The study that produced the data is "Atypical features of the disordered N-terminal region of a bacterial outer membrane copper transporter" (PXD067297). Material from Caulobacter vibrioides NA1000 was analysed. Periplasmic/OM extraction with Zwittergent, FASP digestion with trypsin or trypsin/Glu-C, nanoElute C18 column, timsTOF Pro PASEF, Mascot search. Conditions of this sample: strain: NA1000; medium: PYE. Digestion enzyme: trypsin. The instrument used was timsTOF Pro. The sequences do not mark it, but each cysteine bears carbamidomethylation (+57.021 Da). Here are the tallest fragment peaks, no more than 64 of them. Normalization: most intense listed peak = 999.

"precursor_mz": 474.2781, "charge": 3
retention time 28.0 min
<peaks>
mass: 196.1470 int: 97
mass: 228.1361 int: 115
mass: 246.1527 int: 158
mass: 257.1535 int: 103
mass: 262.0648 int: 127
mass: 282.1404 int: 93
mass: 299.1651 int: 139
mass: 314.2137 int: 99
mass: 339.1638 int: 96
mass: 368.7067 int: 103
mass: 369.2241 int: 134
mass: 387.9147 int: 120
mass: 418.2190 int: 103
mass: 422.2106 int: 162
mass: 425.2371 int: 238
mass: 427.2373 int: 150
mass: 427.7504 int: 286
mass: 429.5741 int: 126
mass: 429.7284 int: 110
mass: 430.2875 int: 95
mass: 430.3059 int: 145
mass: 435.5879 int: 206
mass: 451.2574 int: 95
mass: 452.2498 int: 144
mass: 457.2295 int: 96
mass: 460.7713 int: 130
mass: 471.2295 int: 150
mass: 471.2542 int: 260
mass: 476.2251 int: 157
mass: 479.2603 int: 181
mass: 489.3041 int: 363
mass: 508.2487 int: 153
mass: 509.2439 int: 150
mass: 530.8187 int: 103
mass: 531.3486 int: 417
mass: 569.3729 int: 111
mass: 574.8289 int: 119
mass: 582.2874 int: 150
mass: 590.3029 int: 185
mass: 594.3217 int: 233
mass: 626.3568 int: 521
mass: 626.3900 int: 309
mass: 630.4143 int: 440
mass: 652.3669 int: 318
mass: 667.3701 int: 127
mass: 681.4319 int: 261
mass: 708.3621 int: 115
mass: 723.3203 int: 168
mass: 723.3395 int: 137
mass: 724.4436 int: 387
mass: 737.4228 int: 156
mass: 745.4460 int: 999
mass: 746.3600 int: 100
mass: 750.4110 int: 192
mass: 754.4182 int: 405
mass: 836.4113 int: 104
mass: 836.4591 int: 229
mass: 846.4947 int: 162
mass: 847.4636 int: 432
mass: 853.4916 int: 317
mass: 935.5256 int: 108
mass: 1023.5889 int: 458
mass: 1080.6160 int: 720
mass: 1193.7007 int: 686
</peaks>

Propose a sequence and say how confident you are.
{"VQLGGLVQHGSVVK": "near certain, 99%"}

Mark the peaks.
228.1361 b2, 368.7067 y7-H2O++, 489.3041 y5, 626.3568 y6, 652.3669 y13-H2O++, 754.4182 y7, 836.4591 y8-NH3, 853.4916 y8, 1023.5889 y10, 1080.6160 y11, 1193.7007 y12

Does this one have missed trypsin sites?
It has none.

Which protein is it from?
Cytochrome c-type biogenesis protein CcmE (ccmE, B8H1L5), residues 59 to 72.